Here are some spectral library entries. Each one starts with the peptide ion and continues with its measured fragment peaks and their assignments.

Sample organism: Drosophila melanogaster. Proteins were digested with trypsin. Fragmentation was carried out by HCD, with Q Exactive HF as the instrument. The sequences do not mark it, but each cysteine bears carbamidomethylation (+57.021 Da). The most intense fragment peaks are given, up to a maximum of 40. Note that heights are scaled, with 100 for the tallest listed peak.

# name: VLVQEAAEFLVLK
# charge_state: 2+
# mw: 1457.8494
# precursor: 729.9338
# mass	RA	Ion
120.081	8	imm(F)
126.239	6
129.102	24	y1-H2O
130.086	7	y1-NH3
136.076	9
147.113	19	y1
175.119	9
183.150	8
185.165	79	a2
197.129	6
200.140	6	int. VQ-CO
201.123	19
211.108	18
213.160	100	b2
217.134	6
228.134	72	int. VQ
258.109	7	int. QE
260.197	9	y2
274.415	5
302.777	9
312.228	8	b3
341.217	5	int. LVQ
359.265	8	y3
383.152	5
420.211	6
565.316	19	y10-H2O++
628.365	6
748.464	8	y6
760.247	6
790.388	5
819.494	22	y7
890.536	21	y8
923.472	18
987.484	5
1019.579	43	y9
1130.592	16
1133.602	22
1147.635	17	y10
1246.699	16	y11
1247.726	7
//
Reliability: 99%

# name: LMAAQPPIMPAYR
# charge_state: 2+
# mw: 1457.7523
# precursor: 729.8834
# mass	RA	Ion
101.071	5	imm(Q)
104.941	5
110.072	6
120.081	9
129.102	8
136.075	12	imm(Y)
143.081	8	int. AA
147.112	2
169.133	10
175.119	10	y1
183.150	5
199.180	2
201.123	3
217.136	17	a2
218.812	28
245.131	20	b2
271.138	9	int. AAQ
274.118	3
283.144	2
288.201	5
316.169	18	b3
384.227	4
387.205	6	b4
424.224	7	y7++
471.173	3
472.754	18	y8++
506.274	10	y4
545.325	3
548.285	2
569.292	2
637.311	7	y5
683.374	2
754.422	3
847.448	15	y7
927.476	5	y8-NH3
944.502	100	y8
1055.522	5	y9-NH3
1072.554	8	y9
1143.604	3	y10
1214.611	5
//
Reliability: 99%